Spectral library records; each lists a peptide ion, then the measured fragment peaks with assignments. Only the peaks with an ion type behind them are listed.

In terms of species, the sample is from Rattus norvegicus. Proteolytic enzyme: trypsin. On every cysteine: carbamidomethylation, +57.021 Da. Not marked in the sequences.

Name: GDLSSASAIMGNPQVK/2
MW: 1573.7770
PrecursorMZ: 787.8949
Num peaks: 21
101.071 138 Q immonium
129.102 234 y1-H2O
130.086 84 y1-NH3
145.060 137 a2
147.112 126 y1
246.180 50 y2
258.144 999 a3
268.128 62 b3-H2O
286.139 303 b3
325.186 163 PQV internal
355.160 65 b4-H2O
373.170 47 b4
442.192 73 b5-H2O
471.291 421 y4
513.229 82 b6-H2O
600.262 41 b7-H2O
642.357 117 y6
773.393 109 y7
886.479 111 y8
957.515 57 y9
1044.544 54 y10
ID confidence: 0.99